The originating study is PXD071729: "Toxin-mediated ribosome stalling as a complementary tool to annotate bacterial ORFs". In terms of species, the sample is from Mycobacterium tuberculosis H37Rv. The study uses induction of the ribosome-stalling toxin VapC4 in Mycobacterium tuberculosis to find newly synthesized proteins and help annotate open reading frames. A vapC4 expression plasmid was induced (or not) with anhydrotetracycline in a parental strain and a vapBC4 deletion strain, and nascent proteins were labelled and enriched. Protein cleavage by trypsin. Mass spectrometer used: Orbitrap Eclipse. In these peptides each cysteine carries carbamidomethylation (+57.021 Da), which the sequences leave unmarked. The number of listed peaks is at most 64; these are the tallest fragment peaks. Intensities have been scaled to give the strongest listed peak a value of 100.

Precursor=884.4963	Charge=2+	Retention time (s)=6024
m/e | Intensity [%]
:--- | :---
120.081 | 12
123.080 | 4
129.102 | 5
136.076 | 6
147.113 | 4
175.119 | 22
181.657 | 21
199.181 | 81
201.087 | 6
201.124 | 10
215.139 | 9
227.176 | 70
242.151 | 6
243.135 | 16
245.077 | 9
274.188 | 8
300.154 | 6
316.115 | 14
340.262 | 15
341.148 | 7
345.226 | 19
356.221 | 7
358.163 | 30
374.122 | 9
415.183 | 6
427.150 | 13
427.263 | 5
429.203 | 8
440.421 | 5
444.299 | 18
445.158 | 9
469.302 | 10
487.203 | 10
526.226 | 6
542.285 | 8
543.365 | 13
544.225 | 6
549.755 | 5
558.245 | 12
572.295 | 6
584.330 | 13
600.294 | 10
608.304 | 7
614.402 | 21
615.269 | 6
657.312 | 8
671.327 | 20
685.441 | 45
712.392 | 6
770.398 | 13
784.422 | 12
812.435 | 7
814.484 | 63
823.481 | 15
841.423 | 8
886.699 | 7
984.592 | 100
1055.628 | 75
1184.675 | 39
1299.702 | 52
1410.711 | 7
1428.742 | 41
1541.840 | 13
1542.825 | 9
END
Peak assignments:
984.59  y10
199.18  a2
1055.63  y11
227.18  b2
814.48  y8
1299.70  y13
685.44  y7
1428.74  y14
1184.68  y12
358.16  internal-IED
175.12  y1
614.40  y6
345.23  y3
444.30  y4
243.14  internal-IE
340.26  b3
316.12  internal-DEA
1541.84  y15
543.37  y5
584.33  b5
784.42  b7
469.30  b4
487.20  internal-IEDE
445.16  internal-EDEA
374.12  internal-EDE
215.14  internal-IE-CO
245.08  internal-ED
274.19  y2
356.22  internal-IIE
415.18  internal-DEAV
242.15  internal-AVA
201.09  internal-EA
427.26  y4-NH3
Peptide matches:
* LIIEDEAVAEAAVVAVR	high
PTMs: none; Matched intensity: 77%; Measured neutral mass: 1766.978 Da